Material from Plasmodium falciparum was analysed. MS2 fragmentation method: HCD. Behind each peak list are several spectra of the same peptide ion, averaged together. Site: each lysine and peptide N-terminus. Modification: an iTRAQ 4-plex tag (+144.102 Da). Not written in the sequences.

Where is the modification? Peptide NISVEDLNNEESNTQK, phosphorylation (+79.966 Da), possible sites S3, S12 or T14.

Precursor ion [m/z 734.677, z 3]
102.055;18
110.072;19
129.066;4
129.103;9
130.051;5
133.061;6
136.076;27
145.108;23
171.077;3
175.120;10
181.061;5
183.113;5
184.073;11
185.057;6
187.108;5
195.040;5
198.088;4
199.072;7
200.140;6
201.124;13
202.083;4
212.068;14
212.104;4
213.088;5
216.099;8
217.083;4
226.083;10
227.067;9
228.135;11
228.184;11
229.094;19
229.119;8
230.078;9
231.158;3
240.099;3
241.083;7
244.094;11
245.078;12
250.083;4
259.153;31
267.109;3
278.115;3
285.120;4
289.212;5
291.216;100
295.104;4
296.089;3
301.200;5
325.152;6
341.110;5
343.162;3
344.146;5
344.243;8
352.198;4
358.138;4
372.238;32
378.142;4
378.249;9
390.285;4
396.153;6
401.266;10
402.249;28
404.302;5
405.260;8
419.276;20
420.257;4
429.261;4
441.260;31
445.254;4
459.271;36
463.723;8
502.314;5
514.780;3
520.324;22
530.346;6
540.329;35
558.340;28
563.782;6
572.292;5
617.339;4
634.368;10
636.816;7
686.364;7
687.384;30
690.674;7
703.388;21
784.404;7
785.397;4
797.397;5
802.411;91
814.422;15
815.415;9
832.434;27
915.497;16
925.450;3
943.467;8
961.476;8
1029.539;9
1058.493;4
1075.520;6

Judged by y3 at 520.324 and y4 at 634.368, the fit is to S12 and not to T14. The observation of b3 at 459.271, b5 at 687.384 and b6 at 802.411 is consistent with S12 and inconsistent with S3. So it is S12: NISVEDLNNEES(ph)NTQK.

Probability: 99%
Matched peaks:
Imm-E 102.055
whole tag 145.108
int(IS-H2O) 183.113
int(SV) 187.108
int(NT-H2O) 198.088
int(LN-CO) 200.140
int(IS) 201.124
int(NT) 216.099
int(ED-CO) 217.083
int(NE-H2O) 226.083
int(ED-H2O) 227.067
int(LN) 228.135
int(NN) 229.094
int(VE) 229.119
a1 231.158
int(NE) 244.094
int(ED) 245.078
b1 259.153
y1 291.216
int(DLN) 343.162
int(VED) 344.146
a2 344.243
y5-H3PO4 2+ 352.198
int(NNE) 358.138
b2 372.238
y2-H2O 401.266
y2-NH3 402.249
y2 419.276
b3-H2O 441.260
b3 459.271
y3-H2O 502.314
y3 520.324
a4 530.346
b4-H2O 540.329
b4 558.340
y4-NH3 617.339
y4 634.368
b5 687.384
y5-H3PO4 703.388
b6-H2O 784.404
b6-H2O iso1 785.397
b6 802.411
y6-H3PO4 832.434
b7 915.497
y7-H3PO4 961.476
b8 1029.539
y8-H3PO4 1075.520